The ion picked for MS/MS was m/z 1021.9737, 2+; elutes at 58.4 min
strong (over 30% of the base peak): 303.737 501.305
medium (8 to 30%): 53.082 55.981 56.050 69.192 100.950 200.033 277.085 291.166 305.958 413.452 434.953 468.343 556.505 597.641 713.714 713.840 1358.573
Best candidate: M[+15.9949]ENEYNVEIQFEPIGSK [toss-up]
Interpreted peaks: [(291.166, "y3 +GSK"), (501.305, "y5 +PI"), (277.085, "b2 +M[+15.9949]E")]

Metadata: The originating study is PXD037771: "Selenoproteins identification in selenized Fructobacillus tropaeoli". The origin of the sample is Fructobacillus tropaeoli. The sample: strain: CRL 2034; material: cell-free extract; medium: MRSf; time: 24 h growth; extract: size-exclusion chromatography selenium peak fraction, trypsin digest. Digestion enzyme: trypsin. The fragmentation method was HCD, and the measurements were made on Q Exactive HF.